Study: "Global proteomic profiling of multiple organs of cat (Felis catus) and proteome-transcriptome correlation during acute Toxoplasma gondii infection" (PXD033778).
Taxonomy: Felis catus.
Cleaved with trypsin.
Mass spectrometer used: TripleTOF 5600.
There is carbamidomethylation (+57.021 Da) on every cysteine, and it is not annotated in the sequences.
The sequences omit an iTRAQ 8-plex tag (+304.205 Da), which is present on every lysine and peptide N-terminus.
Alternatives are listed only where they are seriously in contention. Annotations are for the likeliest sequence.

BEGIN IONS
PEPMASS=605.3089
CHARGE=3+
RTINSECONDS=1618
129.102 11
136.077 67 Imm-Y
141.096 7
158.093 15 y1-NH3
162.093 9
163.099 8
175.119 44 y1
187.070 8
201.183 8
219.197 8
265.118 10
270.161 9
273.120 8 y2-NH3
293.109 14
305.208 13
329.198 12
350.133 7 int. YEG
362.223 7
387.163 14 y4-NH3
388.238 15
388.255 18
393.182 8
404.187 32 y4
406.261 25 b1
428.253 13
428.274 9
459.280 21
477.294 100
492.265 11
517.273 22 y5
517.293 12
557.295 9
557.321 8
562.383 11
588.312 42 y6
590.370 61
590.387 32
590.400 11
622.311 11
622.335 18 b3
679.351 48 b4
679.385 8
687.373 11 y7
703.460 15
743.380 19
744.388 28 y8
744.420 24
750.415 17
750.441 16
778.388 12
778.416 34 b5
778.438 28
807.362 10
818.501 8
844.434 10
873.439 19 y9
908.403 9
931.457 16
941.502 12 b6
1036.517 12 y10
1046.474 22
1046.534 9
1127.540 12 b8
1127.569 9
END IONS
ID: TTDGVYEGVAIGGDR
Probability: 99%
Mass error: -6.2 ppm; Bonds covered: 11 of 14; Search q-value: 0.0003; Order not shown by the fragments: T2-D3, G12-D14